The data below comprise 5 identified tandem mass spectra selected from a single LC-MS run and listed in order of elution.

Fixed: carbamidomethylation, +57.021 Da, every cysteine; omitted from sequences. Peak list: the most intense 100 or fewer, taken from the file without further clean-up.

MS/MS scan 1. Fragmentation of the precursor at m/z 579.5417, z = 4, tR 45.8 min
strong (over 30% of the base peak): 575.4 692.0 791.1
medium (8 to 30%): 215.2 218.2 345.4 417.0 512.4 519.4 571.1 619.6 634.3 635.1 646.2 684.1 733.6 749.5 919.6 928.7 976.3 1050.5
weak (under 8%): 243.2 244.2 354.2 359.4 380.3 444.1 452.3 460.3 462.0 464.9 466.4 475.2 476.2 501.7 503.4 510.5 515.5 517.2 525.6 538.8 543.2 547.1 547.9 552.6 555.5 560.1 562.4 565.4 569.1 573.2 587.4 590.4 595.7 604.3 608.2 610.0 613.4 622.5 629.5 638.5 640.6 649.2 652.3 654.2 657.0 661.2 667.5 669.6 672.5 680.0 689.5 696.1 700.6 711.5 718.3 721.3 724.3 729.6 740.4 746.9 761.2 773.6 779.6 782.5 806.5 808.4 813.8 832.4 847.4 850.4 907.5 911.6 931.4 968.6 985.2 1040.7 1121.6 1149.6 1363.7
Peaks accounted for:
* 575.4 = y5
* 791.1 = y13(2+)
* 692.0 = y17(3+)
* 684.1 = y11(2+)
* 733.6 = y12(2+)
* 634.3 = y10(2+)
* 928.7 = b15(2+)
* 919.6 = b15-H2O(2+)
* 646.2 = y16(3+)
* 218.2 = y2
* 512.4 = y8(2+)
* 215.2 = a2
* 619.6 = b15(3+)
* 976.3 = b16-H2O(2+)
* 847.4 = y14(2+)
* 476.2 = b4-H2O
* 460.3 = y4
* 243.2 = b2
* 911.6 = y15(2+)
* 380.3 = b3
* 968.6 = y16(2+)
* 850.4 = b7
Putative IDs:
1) ELHNKIDVVDEERYDIEAK	0.99
Formula: C100H159N27O36; Intensity explained: 45%; Protein's organism: Pogona vitticeps

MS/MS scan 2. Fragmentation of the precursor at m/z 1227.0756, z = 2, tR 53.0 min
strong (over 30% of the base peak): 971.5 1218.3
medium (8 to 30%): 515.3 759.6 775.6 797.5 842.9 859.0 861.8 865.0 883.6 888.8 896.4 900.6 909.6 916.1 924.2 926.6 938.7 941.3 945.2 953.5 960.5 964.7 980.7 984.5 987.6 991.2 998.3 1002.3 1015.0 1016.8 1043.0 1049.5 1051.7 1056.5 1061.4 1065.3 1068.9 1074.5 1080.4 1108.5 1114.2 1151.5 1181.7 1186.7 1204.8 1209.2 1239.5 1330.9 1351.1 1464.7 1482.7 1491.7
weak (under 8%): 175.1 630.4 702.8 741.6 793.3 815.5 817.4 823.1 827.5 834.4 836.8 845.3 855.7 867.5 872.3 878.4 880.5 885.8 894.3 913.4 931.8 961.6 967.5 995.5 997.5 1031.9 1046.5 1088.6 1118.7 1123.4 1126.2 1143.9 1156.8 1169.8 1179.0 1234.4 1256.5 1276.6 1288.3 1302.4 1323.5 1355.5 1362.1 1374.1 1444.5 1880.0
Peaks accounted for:
* 971.5 = y8
* 1218.3 = p-H2O(2+)
* 1482.7 = b13
* 953.5 = y8-H2O
* 759.6 = y6
* 515.3 = y4
* 1108.5 = b10
* 1464.7 = b13-H2O
* 1239.5 = b11
* 1491.7 = y12-NH3
* 1114.2 = y19(2+)
* 175.1 = y1
Putative IDs:
1) ILAQMTGTEYMQDPDEDALRR	0.90
Formula: C102H165N29O37S2; Intensity explained: 26%; Protein's organism: Pogona vitticeps

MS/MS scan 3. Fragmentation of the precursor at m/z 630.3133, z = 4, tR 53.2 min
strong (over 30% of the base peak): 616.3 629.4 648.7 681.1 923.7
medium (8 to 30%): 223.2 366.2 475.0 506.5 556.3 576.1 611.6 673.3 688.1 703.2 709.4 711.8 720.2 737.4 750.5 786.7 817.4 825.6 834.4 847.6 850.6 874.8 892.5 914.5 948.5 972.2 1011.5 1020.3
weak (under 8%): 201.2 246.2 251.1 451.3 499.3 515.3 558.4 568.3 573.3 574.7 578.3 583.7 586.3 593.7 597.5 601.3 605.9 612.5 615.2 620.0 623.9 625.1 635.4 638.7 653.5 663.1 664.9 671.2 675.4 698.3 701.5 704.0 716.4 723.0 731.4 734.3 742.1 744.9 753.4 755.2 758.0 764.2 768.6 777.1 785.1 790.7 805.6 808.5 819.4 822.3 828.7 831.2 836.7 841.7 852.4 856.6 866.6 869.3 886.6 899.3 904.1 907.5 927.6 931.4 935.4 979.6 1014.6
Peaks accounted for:
* 681.1 = y17(3+)
* 923.7 = y15(2+)
* 648.7 = y16(3+)
* 616.3 = y15(3+)
* 366.2 = b3
* 972.2 = y16(2+)
* 1011.5 = y8
* 874.8 = y14(2+)
* 223.2 = a2
* 506.5 = y8(2+)
* 914.5 = y7
* 673.3 = b6
* 576.1 = b5
* 251.1 = b2
Putative IDs:
1) SYDIPPPPMDEKHPYYQIISK	0.99
Formula: C117H172N26O34S; Intensity explained: 34%; Protein's organism: Pogona vitticeps

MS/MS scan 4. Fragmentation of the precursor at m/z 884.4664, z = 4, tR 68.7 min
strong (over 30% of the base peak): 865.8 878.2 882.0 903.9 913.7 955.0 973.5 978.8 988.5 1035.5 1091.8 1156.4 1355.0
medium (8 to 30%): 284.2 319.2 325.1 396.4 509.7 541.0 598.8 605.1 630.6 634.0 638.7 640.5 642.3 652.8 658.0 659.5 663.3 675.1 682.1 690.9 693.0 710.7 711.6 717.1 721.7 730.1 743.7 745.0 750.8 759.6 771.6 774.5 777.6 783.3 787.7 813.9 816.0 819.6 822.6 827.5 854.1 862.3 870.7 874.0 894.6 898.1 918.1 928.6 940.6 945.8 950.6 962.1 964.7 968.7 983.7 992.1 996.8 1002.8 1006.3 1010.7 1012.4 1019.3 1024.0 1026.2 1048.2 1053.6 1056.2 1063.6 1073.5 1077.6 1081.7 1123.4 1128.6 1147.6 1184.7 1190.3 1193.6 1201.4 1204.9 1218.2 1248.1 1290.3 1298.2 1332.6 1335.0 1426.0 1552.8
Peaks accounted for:
* 1035.5 = b20(2+) or b31(3+)
* 978.8 = b19(2+)
* 955.0 = y19(2+) or b28(3+)
* 903.9 = b26(3+)
* 1355.0 = b26(2+)
* 865.8 = b25(3+)
* 1091.8 = b21(2+)
* 913.7 = b18(2+)
* 1156.4 = b22(2+)
* 827.5 = y9
* 1184.7 = b23(2+)
* 1298.2 = b25(2+)
* 774.5 = b6
* 940.6 = y10
* 1019.3 = y21(2+)
* 813.9 = b16(2+)
* 598.8 = b10(2+)
* 319.2 = y3
* 642.3 = b11(2+)
* 693.0 = b12(2+)
Putative IDs:
1) WNTEDKVSHVSTGGGASLELLEGKVLPGVAALSNV	0.99
Formula: C155H252N42O52; Intensity explained: 42%; Protein's organism: Pogona vitticeps

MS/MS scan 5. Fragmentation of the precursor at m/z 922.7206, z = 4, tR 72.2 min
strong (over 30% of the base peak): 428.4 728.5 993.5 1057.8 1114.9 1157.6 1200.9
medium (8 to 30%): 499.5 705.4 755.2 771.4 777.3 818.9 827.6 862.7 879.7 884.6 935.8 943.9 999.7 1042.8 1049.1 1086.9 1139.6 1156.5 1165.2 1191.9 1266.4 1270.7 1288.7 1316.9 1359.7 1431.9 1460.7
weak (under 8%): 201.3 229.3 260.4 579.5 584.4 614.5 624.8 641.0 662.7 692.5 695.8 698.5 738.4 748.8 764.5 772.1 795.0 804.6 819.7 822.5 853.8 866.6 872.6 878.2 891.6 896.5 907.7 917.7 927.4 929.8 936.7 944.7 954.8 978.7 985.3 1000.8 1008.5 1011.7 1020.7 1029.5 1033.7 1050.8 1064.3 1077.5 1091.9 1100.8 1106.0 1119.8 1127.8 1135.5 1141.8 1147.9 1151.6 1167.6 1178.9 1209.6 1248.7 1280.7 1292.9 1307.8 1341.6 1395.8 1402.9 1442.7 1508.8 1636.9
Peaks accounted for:
* 1057.8 = b18(2+)
* 1157.6 = y12
* 1200.9 = b21(2+)
* 428.4 = y4
* 728.5 = y7
* 1114.9 = b19(2+)
* 993.5 = b17(2+)
* 884.6 = y9
* 999.7 = y10
* 1156.5 = b20-H2O(2+)
* 1191.9 = b21-H2O(2+)
* 1288.7 = y13
* 1266.4 = b22(2+)
* 818.9 = b14(2+)
* 1165.2 = b20(2+)
* 862.7 = b15(2+)
* 499.5 = y5
* 935.8 = b25(3+)
* 755.2 = b13(2+)
* 879.7 = a8
* 1359.7 = y14
* 1270.7 = y13-H2O
* 777.3 = b20(3+)
* 1460.7 = y15
* 827.6 = y8
* 1139.6 = y12-H2O
* 1316.9 = b23(2+)
* 1049.1 = b18-H2O(2+)
* 614.5 = y6
* 1119.8 = b10
* 1020.7 = b9
* 229.3 = b2
* 698.5 = b12(2+)
* 1000.8 = y10+i
* 692.5 = b6
* 866.6 = y9-H2O
* 1402.9 = b25(2+)
* 1636.9 = b14
* 260.4 = y2
* 907.7 = b8
Putative IDs:
1) VEPTHKSKIVEFLQSFDEITAMTGDGVNDAPALK	0.99
Formula: C163H259N41O54S; Intensity explained: 66%; Protein's organism: Pogona vitticeps

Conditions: Sampled organism(s): Pogona vitticeps. Digestion enzyme: trypsin. Mass spectrometer: Orbitrap Fusion Lumos. Expect fragment mass errors of up to 0.5 m/z.